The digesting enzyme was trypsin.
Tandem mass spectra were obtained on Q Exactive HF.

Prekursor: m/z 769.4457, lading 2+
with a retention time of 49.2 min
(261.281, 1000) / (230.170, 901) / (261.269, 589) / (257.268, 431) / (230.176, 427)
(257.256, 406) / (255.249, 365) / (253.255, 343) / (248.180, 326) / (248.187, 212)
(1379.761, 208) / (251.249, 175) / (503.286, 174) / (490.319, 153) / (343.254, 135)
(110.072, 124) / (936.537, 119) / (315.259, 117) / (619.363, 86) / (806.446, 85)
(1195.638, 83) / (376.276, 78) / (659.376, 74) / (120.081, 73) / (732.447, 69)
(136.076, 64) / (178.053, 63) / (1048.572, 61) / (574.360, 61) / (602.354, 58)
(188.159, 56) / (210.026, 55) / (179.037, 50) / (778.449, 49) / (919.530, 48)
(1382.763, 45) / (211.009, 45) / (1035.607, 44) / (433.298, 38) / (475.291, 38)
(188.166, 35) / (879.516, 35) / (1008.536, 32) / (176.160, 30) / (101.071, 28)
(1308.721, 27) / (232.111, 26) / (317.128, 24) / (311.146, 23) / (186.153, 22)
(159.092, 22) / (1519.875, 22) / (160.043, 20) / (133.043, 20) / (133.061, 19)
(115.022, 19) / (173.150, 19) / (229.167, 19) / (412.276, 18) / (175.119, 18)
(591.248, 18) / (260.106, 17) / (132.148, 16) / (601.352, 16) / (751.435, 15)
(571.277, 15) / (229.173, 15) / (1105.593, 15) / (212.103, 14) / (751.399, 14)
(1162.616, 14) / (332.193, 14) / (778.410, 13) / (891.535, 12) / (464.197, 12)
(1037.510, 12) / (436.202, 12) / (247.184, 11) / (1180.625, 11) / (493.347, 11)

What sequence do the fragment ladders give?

Precursor at m/z 769.4457 and 2+, hence neutral mass 1536.877 Da.

y series, C-terminal residue first, counted from water plus a proton (19.018):
y1 376.276: +357.258 = K(+229.16)
y2 433.298: +57.022 = G
y3 490.319: +57.021 = G
y4 619.363: +129.044 = E
y5 732.447: +113.084 = L/I
y6 879.516: +147.069 = F
y7 936.537: +57.021 = G
y8 1035.607: +99.070 = V
y9 1195.638: +160.031 = C(+57.02)
Intact peptide (MH+) less the final y ion: 342.25 = L/I with the terminal +229.16

Starting from a proton (1.007), the b series reads from the N-terminus:
b1 343.254: +342.247 = L/I with the terminal +229.16
b2 503.286: +160.032 = C(+57.02)
b3 602.354: +99.068 = V
b4 659.376: +57.022 = G
b5 806.446: +147.070 = F
b6 919.530: +113.084 = L/I
b7 1048.572: +129.042 = E
b8 1105.593: +57.021 = G
b9 1162.616: +57.023 = G
MH+ minus water minus the last b ion: 357.26 = K(+229.16)

The match is the peptide (+229.16)-IC(+57.02)VGFLEGGK(+229.16). Its calculated mass is 1536.874 Da. These steps cannot tell L from I.

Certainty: 0.99
Ions assigned: 120.081 = immonium F; 133.043 = immonium C(cam); 230.170 = intact tag; 315.259 = a1; 317.128 = int C(+57.02)VG; 343.254 = b1; 376.276 = y1; 433.298 = y2; 464.197 = int C(+57.02)VGF; 475.291 = a2; 490.319 = y3; 503.286 = b2; 574.360 = a3; 601.352 = y4-H2O; 602.354 = b3; 619.363 = y4; 659.376 = b4; 732.447 = y5; 778.449 = a5; 806.446 = b5; 879.516 = y6; 891.535 = a6; 919.530 = b6; 936.537 = y7; 1035.607 = y8; 1048.572 = b7; 1105.593 = b8; 1162.616 = b9; 1195.638 = y9